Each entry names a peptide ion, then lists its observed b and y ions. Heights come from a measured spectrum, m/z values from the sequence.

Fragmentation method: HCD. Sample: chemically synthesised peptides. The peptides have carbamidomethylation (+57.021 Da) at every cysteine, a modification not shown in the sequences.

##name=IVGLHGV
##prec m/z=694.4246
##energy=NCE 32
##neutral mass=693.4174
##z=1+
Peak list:
213.160 [6%](b2) 270.181 [23%](b3)
312.167 [100%](y3) 383.265 [5%](b4)
425.251 [6%](y4) 482.272 [22%](y5)
520.324 [32%](b5) 577.346 [12%](b6)
581.341 [9%](y6)
END

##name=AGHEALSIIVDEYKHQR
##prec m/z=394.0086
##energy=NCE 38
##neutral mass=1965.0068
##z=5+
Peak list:
129.066 [2%](b2) 175.119 [61%](y1)
220.622 [6%](y3(2+)) 266.125 [53%](b3)
284.669 [6%](y4(2+)) 303.178 [42%](y2)
366.201 [13%](y5(2+)) 395.167 [52%](b4)
430.722 [2%](y6(2+)) 440.236 [100%](y3)
466.204 [40%](b5) 488.236 [18%](y7(2+))
537.770 [10%](y8(2+)) 568.331 [50%](y4)
579.289 [16%](b6) 666.321 [26%](b7)
731.395 [34%](y5) 860.437 [16%](y6)
975.464 [21%](y7) 1074.533 [3%](y8)
END

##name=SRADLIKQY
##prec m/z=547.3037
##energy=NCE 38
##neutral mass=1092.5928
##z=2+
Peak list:
182.081 [33%](y1) 244.140 [6%](b2)
310.140 [9%](y2) 430.204 [94%](b4)
438.235 [6%](y3) 456.767 [28%](b8(2+))
543.289 [100%](b5) 656.373 [81%](b6)
784.468 [84%](b7) 912.526 [2%](b8)
END